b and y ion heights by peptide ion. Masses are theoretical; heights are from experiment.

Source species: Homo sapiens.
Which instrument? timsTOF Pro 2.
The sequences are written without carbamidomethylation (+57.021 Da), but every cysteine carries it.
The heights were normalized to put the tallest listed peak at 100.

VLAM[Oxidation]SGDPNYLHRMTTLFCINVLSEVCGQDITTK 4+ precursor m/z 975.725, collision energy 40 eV
511.253; 49 = y9++ / 577.319; 47 = y5 / 619.290; 86 = y11++ / 675.832; 47 = y12++ / 690.313; 43 = b7 / 762.399; 71 = y7 / 801.382; 57 = b14++ / 922.430; 100 = y8 / 1021.498; 21 = y9 / 1150.541; 37 = y10 /
1169.063; 42 = b20++ / 1226.084; 83 = b21++ / 1237.573; 43 = y11 / 1275.619; 57 = b22++ / 1350.657; 32 = y12

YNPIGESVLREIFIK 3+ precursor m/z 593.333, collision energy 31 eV
260.197; 7 = y2 / 278.114; 27 = b2 / 375.166; 24 = b3 / 407.265; 20 = y3 / 520.349; 24 = y4 / 552.842; 41 = y9++ / 565.304; 27 = b10++ / 645.874; 43 = y11++ / 702.417; 41 = y12++ / 750.943; 100 = y13++ /
807.964; 24 = y14++ / 1104.678; 16 = y9 / 1290.742; 13 = y11

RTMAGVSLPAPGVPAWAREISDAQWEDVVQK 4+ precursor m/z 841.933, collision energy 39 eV
517.255; 77 = b5 / 703.356; 79 = b7 / 816.440; 100 = b8 / 887.442; 69 = y15++ / 903.457; 38 = y7 / 984.530; 7 = b10 / 1064.526; 71 = y18++ / 1102.553; 32 = y9 / 1142.572; 49 = y20++ / 1191.098; 70 = y21++ /
1237.672; 53 = b13 / 1275.143; 96 = y23++ / 1375.201; 56 = y25++

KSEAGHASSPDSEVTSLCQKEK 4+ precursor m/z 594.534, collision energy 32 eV
305.651; 64 = b6++ / 341.169; 32 = b7++ / 403.215; 49 = y6++ / 428.201; 71 = b9++ / 446.731; 58 = y7++ / 473.235; 40 = b5 / 497.255; 61 = y8++ / 532.309; 52 = y4 / 534.241; 66 = b11++ / 546.790; 71 = y9++ /
577.757; 27 = b12++ / 610.294; 30 = b6 / 611.311; 57 = y10++ / 642.279; 100 = b13++ / 681.331; 32 = b7 / 691.813; 44 = b14++ / 692.340; 28 = y5 / 742.337; 62 = b15++ / 760.867; 68 = y13++ / 768.363; 27 = b8 /
804.383; 43 = y14++ / 805.424; 32 = y6 / 847.899; 40 = y15++ / 855.396; 17 = b9 / 883.417; 31 = y16++ / 892.456; 77 = y7 / 980.457; 31 = y18++ / 993.503; 26 = y8 / 1092.572; 42 = y9 / 1154.507; 24 = b12 /
1308.646; 35 = y11 / 1607.758; 9 = y14

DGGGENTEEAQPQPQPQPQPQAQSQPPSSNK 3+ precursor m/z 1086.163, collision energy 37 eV
348.188; 47 = y3 / 416.141; 53 = b5 / 530.184; 51 = b6 / 629.325; 75 = y6 / 631.232; 14 = b7 / 634.815; 71 = y12++ / 747.371; 100 = y14++ / 757.384; 38 = y7 / 760.274; 57 = b8 / 844.416; 54 = y8 /
859.926; 61 = y16++ / 889.317; 46 = b9 / 923.956; 55 = y17++ / 960.354; 25 = b10 / 972.474; 52 = y9 / 972.482; 27 = y18++ / 1043.512; 15 = y10 / 1085.038; 58 = y20++ / 1088.413; 21 = b11 / 1149.067; 61 = y21++ /
1184.586; 57 = y22++ / 1249.107; 56 = y23++ / 1268.623; 45 = y12 / 1313.524; 75 = b13 / 1493.734; 16 = y14 / 1538.635; 31 = b15

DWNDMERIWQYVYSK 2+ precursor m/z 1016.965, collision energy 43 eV
397.208; 100 = y3 / 496.277; 88 = y4 / 659.340; 66 = y5 / 791.266; 40 = b6 / 1060.452; 28 = b8 / 1537.653; 9 = b11 / 1636.721; 43 = b12